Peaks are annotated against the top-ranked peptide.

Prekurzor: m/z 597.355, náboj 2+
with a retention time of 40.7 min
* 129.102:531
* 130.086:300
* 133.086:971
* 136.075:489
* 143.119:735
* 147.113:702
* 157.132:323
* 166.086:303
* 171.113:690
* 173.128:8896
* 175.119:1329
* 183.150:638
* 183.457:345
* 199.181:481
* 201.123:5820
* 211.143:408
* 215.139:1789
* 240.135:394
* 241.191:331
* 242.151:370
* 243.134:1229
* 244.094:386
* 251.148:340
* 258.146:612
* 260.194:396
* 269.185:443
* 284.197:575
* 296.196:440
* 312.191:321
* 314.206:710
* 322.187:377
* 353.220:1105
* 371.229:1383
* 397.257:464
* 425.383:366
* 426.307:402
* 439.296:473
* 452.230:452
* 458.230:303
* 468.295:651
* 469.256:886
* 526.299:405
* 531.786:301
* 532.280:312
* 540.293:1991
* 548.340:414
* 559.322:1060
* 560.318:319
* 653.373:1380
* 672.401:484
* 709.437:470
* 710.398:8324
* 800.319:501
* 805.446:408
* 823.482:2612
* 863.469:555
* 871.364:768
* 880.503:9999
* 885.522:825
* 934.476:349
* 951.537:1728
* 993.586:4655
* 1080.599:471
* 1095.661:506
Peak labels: {"143.119": "int(LG-CO)", "171.113": "int(LG)", "173.128": "a2", "175.119": "y1", "201.123": "b2", "242.151": "int(GLA)", "284.197": "int(LLG)", "296.196": "b3-H2O", "314.206": "b3", "322.187": "y2", "353.220": "b4-H2O", "371.229": "b4", "452.230": "y3-NH3", "469.256": "y3", "540.293": "y4", "653.373": "y5", "710.398": "y6", "823.482": "y7", "863.469": "y8-NH3", "880.503": "y8", "993.586": "y9"}
First choice: SLLGLGLAFFR, near certain
PTMs: none
Calculated monoisotopic mass: 1192.6968 Da
Intensity explained: 69%
Bonds covered: 9 of 10
Cleavage: one end was not made by the enzyme

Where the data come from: The digest was prepared with trypsin. The measurements used Orbitrap Exploris 240 as the mass spectrometer and HCD for fragmentation.